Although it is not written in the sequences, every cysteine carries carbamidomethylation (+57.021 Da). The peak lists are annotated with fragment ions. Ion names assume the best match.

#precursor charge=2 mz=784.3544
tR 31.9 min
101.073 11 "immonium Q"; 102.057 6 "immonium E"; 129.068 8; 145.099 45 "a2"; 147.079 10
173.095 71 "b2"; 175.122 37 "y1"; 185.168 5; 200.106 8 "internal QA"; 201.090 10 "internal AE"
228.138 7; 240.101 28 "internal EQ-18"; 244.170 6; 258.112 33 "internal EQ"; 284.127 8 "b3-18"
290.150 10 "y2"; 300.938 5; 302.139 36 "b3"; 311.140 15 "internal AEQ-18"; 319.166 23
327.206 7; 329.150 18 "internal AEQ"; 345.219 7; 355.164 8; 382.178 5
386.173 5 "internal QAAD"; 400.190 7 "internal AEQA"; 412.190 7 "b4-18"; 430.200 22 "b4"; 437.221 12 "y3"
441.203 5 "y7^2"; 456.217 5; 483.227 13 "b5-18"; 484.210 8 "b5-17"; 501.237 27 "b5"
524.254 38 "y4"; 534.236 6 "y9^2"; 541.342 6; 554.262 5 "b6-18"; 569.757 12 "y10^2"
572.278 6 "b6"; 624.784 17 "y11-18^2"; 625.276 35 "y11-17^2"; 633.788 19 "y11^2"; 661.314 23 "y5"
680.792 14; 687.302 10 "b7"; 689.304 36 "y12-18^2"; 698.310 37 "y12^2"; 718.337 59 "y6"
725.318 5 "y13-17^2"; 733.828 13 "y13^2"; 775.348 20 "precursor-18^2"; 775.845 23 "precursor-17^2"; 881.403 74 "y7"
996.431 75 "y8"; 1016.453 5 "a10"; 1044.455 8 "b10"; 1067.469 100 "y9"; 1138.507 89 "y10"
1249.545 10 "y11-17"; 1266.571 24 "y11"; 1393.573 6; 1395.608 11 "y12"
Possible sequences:
  TAEQAADYGHSFDR: firm
Chemical formula: C66H94N20O25
Calculated monoisotopic mass: 1566.6699 Da
Share of listed intensity explained: 91%
Measured neutral mass: 1566.694 Da
Stretches of unproven order: none

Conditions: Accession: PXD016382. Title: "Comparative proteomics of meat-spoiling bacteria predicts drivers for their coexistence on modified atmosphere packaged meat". Recorded for this sample: material: bacterial cells; medium: meat simulation medium; time: exponential growth phase. The digesting enzyme was trypsin. Acquisition details: instrument Q Exactive HF-X, fragmentation HCD.